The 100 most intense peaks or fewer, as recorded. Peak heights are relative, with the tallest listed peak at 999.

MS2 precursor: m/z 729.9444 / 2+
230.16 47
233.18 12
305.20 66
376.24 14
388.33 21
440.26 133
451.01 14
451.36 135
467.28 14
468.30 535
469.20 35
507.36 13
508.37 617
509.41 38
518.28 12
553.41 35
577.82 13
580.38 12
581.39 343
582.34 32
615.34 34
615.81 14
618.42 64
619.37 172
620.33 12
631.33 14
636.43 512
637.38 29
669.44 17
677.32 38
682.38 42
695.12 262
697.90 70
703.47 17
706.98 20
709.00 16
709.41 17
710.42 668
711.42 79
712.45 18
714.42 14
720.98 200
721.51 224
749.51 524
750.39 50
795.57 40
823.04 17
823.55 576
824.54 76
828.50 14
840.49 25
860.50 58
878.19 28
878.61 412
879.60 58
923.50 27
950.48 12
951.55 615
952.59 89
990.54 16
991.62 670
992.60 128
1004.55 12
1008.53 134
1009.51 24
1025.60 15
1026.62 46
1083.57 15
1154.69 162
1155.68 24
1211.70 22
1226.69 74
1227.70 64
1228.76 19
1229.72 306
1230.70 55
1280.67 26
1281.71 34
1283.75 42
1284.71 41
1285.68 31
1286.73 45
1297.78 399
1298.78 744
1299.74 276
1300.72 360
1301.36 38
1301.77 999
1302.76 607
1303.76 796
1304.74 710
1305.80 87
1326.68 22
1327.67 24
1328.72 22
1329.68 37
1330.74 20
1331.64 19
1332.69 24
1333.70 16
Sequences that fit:
1. (tmtpro)-YLEIQGK(tmtpro) [firm]
Formula: C55[13C]14H113N11[15N]4O18
Cleavages seen: 6 of 6
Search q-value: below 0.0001
From protein: Trigger factor (tig, A0ABY3WR90)
Position in protein: 329-335
Order not shown by the fragments: none
Ions assigned: 440.26 [a1], 451.36 [y1], 468.30 [b1], 469.20 [b1 iso1], 508.37 [y2], 509.41 [y2 iso1], 553.41 [a2], 581.39 [b2], 582.34 [b2 iso1], 618.42 [y3-H2O], 619.37 [y3-NH3], 620.33 [y3-NH3 iso1], 636.43 [y3], 637.38 [y3 iso1], 682.38 [a3], 710.42 [b3], 711.42 [b3 iso1], 720.98 [precursor-H2O++], 749.51 [y4], 750.39 [y4 iso1], 795.57 [a4], 823.55 [b4], 824.54 [b4 iso1], 860.50 [y5-H2O], 878.61 [y5], 879.60 [y5 iso1], 951.55 [b5], 952.59 [b5 iso1], 991.62 [y6], 992.60 [y6 iso1], 1008.53 [b6], 1009.51 [b6 iso1]

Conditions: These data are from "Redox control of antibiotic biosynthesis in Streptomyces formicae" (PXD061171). Sample species: Streptomyces formicae. Sample details: material: whole-cell biomass; medium: SFM agar; time: 5 days growth. Proteins were cut into peptides with trypsin. Spectra from Orbitrap Eclipse, fragmentation method CID. Fragment m/z values are accurate only to about 0.5.